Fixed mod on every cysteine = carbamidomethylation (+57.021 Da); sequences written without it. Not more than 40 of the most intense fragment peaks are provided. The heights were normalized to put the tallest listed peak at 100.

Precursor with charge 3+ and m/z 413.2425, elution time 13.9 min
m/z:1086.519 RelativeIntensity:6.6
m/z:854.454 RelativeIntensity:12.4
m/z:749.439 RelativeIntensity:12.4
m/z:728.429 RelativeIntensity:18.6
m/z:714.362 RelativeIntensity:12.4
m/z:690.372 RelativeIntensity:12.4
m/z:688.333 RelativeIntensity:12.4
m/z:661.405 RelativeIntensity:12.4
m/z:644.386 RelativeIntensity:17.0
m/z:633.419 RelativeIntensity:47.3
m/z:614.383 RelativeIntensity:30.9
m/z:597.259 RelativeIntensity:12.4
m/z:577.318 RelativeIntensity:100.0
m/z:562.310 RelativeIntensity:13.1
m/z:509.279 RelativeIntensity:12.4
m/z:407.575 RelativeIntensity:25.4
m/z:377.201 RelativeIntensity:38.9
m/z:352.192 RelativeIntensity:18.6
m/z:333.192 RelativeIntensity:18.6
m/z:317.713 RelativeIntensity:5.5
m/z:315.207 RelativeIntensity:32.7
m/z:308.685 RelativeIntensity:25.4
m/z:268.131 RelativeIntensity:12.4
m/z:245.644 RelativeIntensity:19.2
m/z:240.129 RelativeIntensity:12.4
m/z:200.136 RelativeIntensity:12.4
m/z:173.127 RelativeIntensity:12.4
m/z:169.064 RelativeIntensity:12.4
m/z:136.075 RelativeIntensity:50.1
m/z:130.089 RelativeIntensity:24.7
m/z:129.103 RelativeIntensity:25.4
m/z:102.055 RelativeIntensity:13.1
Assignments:
377.201  y3 +TEK
245.644  y4(2+) +I
577.318  y5 +S
129.103  b2(2+) +KK
661.405  b5 +QYL
130.089  y1-NH3
644.386  b5-NH3
407.575  p-NH3(3+)
102.055  immonium E
136.075  immonium Y
Proposed peptides:
1) KKQYLSITEK 0.90
Modified residues: none; Monoisotopic mass: 1236.7078 Da; Precursor mass error: -1.7 ppm; Cleavages seen: 4 of 9; Protein match: Uncharacterized protein LOC109067517 isoform X1 (LOC109067517, A0A9Q9Y7S7); Residues: 381-390; Taxon: Cyprinus carpio; Precursor neutral mass: 1236.706 Da; Residues the ladder does not order: Q3-L5, T8-K10

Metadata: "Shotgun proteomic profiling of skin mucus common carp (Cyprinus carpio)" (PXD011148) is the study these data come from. Sample species: Cyprinus carpio. Proteolytic enzyme: trypsin. Run on TripleTOF 5600.